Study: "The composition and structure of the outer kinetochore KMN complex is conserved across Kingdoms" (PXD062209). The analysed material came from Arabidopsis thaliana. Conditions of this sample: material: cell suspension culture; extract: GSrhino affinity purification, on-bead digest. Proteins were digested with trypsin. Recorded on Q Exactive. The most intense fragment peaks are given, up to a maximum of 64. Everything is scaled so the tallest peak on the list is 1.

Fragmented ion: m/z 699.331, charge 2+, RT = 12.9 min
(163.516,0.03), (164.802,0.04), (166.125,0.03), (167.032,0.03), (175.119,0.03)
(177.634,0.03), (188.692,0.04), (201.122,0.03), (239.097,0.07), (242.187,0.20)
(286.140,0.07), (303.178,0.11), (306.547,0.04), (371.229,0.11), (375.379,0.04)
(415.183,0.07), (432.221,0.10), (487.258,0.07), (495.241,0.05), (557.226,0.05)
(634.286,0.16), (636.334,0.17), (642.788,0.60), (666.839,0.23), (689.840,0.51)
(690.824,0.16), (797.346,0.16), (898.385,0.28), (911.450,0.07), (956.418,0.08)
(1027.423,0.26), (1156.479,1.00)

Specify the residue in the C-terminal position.
R (arginine).

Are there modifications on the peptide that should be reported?
No, nothing to report.

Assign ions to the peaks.
175.119 y1+ +R, 303.178 y2+ +Q, 432.221 y3+ +E, 634.286 y5+ +SD, 797.346 y6+ +Y, 898.385 y7+ +T, 1027.423 y8+ +E, 1156.479 y9+ +E, 642.788 y10++ +K, 242.187 b2+ +IK, 371.229 b3+ +E, 690.824 precursor-NH3++

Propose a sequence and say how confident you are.
* IKEETYSDEQR, 99%

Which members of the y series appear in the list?
y1, y2, y3, y5, y6, y7, y8, y9 and y10.

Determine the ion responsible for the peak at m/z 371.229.
Assignment for m/z 371.229: b3+, i.e. the first 3 residues (IKE), charge 1+.